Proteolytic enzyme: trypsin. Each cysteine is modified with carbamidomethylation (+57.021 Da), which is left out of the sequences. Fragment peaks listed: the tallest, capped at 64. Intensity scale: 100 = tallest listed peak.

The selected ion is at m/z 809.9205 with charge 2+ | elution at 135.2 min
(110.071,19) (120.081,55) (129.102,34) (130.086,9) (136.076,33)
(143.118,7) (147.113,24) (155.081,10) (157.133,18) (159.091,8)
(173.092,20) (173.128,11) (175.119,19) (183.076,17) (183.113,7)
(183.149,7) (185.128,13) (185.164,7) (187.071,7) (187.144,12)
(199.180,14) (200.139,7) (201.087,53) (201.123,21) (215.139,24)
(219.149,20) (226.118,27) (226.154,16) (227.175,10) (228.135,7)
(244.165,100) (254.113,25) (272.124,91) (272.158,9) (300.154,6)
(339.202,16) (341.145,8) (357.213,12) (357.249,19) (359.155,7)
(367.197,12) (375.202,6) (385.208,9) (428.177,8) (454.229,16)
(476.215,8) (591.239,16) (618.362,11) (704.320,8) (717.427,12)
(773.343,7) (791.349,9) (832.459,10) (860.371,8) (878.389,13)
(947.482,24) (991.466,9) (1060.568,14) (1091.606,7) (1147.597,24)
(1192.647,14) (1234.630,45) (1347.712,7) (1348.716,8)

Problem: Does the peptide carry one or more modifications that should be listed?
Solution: No, none.

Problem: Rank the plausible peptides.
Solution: EAALSSLDDVNFIPK 99%

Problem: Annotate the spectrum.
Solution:
147.11	y1
244.17	y2
357.25	y3
618.36	y5
717.43	y6
832.46	y7
947.48	y8
1060.57	y9
1147.60	y10
1234.63	y11
1347.71	y12
201.09	b2
272.12	b3
385.21	b4
129.10	y1-18
130.09	y1-17
226.15	y2-18
183.08	b2-18
254.11	b3-18
367.20	b4-18
454.23	b5-18
173.09	a2
357.21	a4
157.13	internal AL-28
173.13	internal LS-28
183.11	internal LS-18
185.13	internal AL
201.12	internal LS
272.16	internal ALS
375.20	internal NFI
476.22	internal DVNF
120.08	imm. F
1348.72	y12 isotope

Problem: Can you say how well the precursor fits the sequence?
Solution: Referenced to the computed m/z of 809.9198, the error is +0.9 ppm.

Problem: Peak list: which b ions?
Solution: b2, b3 and b4.